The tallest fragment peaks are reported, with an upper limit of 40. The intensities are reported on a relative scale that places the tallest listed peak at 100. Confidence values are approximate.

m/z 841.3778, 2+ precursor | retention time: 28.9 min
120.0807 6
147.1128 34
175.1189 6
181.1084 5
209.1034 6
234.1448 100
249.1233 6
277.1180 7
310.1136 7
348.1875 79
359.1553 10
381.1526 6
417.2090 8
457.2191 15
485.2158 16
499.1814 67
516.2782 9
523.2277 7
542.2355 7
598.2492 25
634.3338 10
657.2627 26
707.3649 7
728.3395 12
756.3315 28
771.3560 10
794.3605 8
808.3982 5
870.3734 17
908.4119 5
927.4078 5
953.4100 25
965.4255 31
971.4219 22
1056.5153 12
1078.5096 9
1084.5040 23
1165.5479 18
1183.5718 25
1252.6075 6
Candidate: FEAHGDVNTIVC[+47.9847]NSK, probability 0.90
Elemental formula: C69H108N20O27S
Error: -0.2 ppm
Matched intensity: 80%
Bond coverage: 12 of 14
Order taken from the database: F1-E2, A3-H4
Matched peaks:
234.1448: y2
348.1875: y3
499.1814: y4
147.1128: y1
756.3315: b7
657.2627: b6
598.2492: y5
1183.5718: b11
953.4100: b9-H2O
1084.5040: b10
971.4219: b9
870.3734: b8
485.2158: b4
457.2191: a4
728.3395: a7
1056.5153: a10
277.1180: b2
542.2355: b5
310.1136: int(HGD)
120.0807: Imm-F
209.1034: int(AH)
381.1526: int(AHGD)
249.1233: a2
181.1084: int(AH-CO)
908.4119: y8-H2O

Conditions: The sample under study is from Canis lupus familiaris. Conditions of this sample: material: secretome (conditioned medium) of adipose-derived mesenchymal stem cells; medium: DMEM low glucose. enzyme=trypsin. Spectrometer: Q Exactive Plus.